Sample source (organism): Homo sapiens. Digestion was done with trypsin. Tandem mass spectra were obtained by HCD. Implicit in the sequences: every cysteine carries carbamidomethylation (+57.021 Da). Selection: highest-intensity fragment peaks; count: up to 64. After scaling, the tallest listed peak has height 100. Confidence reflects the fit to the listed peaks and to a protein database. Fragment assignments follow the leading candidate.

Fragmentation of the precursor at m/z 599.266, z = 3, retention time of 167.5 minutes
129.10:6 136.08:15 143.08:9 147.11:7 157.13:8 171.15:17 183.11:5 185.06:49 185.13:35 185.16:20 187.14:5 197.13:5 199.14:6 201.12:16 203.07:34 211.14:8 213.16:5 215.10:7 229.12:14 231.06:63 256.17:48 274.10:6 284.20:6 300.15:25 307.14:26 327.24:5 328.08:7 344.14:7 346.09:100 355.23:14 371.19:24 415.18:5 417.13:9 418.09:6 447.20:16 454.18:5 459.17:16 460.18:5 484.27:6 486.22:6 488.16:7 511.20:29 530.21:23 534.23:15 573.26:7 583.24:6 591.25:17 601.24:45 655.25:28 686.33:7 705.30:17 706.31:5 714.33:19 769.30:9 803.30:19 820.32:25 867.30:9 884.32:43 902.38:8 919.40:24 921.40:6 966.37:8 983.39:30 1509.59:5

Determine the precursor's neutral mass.
By the relation M = (m/z − 1.00728) × 3, M is 1794.776 Da.

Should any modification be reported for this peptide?
Yes, this peptide has oxidation on M15.

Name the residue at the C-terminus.
That is lysine (K).

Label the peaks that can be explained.
y1-H2O 129.10
int. AA 143.08
y1 147.11
int. IA-CO 157.13
int. VV-CO 171.15
int. IA 185.13
int. LV-CO 185.16
int. VV 199.14
int. DI-CO 201.12
a2 203.07
int. LV 213.16
int. VD 215.10
int. DI 229.12
b2 231.06
int. IAA 256.17
int. ALV 284.20
int. DIA 300.15
y2 307.14
b3-H2O 328.08
int. DDI 344.14
b3 346.09
int. AALV 355.23
int. DIAA 371.19
int. DDIA 415.18
y4-CH4SO 447.20
y3 454.18
b4 459.17
y4 511.20
b5 530.21
y5-CH4SO 534.23
b6-H2O 583.24
y6-CH4SO 591.25
b6 601.24
y6 655.25
y7-CH4SO 705.30
b7 714.33
y7 769.30
y8-CH4SO 820.32
y8-NH3 867.30
y8 884.32
y9-CH4SO 919.40
y9-NH3 966.37
y9 983.39

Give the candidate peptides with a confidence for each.
1. DDDIAALVVDNGSGM[Oxidation]CK - confident, 99%

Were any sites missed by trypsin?
No site was missed.